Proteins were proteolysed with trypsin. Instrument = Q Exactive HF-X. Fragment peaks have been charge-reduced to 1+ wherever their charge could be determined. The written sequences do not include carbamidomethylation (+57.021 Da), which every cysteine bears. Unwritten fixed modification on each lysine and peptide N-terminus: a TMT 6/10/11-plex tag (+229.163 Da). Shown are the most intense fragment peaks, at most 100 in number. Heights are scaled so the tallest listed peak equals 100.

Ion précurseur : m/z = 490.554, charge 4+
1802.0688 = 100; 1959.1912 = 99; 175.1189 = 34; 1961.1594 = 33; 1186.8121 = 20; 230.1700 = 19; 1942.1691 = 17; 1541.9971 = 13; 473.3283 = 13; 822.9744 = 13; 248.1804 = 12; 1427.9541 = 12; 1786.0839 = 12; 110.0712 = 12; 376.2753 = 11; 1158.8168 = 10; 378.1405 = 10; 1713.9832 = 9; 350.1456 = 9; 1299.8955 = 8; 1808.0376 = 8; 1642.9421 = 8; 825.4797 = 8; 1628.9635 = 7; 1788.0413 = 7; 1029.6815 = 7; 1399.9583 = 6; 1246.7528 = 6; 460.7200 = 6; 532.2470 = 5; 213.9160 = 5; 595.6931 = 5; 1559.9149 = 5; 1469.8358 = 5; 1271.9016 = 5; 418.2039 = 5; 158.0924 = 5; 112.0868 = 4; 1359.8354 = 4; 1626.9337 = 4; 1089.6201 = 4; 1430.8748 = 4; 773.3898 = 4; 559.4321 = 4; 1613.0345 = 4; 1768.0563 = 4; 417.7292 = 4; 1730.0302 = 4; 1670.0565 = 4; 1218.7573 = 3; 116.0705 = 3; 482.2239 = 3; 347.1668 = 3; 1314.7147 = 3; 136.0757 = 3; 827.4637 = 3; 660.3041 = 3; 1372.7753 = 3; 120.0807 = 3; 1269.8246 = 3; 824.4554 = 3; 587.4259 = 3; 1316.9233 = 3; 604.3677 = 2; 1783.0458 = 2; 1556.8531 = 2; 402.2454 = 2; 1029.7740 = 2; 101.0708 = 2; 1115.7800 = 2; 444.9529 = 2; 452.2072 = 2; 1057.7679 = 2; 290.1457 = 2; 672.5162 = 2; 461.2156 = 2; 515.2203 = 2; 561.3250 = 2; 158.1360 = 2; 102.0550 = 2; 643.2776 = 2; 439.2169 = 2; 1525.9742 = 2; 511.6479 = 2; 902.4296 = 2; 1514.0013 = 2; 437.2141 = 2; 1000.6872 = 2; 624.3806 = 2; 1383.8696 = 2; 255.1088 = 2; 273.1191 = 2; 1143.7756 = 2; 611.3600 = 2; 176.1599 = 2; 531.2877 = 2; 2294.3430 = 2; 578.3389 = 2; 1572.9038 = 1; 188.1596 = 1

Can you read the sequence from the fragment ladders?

Precursor m/z 490.554, charge 4+, neutral mass 1958.187 Da.

y ions in order from the C-terminus, measured from water plus a proton (19.018):
y1 175.1189: +156.1011 = R
y2 290.1457: +115.0268 = D
y3 347.1668: +57.0211 = G
y4 418.2039: +71.0371 = A
y5 532.2470: +114.0431 = N
y6 660.3041: +128.0571 = Q
y7 773.3898: +113.0857 = L/I
y8 902.4296: +129.0398 = E
y10 1372.7753: +470.3457 = maybe K(+229.16) + L/I; order not shown
Last y -> MH+ (whole peptide): 586.42 = K(+229.16) with the terminal +229.16

From the N-terminus, the b series, with one proton (1.007) as its origin:
b1 587.4259: +586.4186 = K(+229.16) with the terminal +229.16
b3 1057.7679: +470.3420 = maybe K(+229.16) + L/I; order not shown
b4 1186.8121: +129.0442 = E
b5 1299.8955: +113.0834 = L/I
b6 1427.9541: +128.0586 = Q
b7 1541.9971: +114.0430 = N
b8 1613.0345: +71.0374 = A
b9 1670.0565: +57.0220 = G
The gap from the last b ion to the whole peptide (MH+, less water) is 271.13, which corresponds to maybe D + R; order not shown

Together the steps give K<gap 470.3420>ELQNAGDR, with each open stretch written as its mass. Any L could be I.

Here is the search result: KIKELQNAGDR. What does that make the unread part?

470.3420: IK[TMT6plex], 470.342 by calculation
Total: 1958.188 Da calculated, 1958.187 Da from the precursor.

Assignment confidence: 99%
Peak labels: 101.0708 = immonium Q; 102.0550 = immonium E; 112.0868 = immonium R-NH3; 158.0924 = y_1-NH3; 175.1189 = y_1; 230.1700 = intact tag; 273.1191 = y_2-NH3; 290.1457 = y_2; 347.1668 = y_3; 418.2039 = y_4; 515.2203 = y_5-NH3; 532.2470 = y_5; 559.4321 = a_1; 587.4259 = b_1; 595.6931 = b_10+++; 643.2776 = y_6-NH3; 660.3041 = y_6; 672.5162 = a_2; 773.3898 = y_7; 902.4296 = y_8; 1029.7740 = a_3; 1057.7679 = b_3; 1158.8168 = a_4; 1186.8121 = b_4; 1271.9016 = a_5; 1299.8955 = b_5; 1372.7753 = y_10; 1399.9583 = a_6; 1427.9541 = b_6; 1514.0013 = a_7; 1541.9971 = b_7; 1613.0345 = b_8; 1670.0565 = b_9; 1768.0563 = b_10-NH3; 1959.1912 = precursor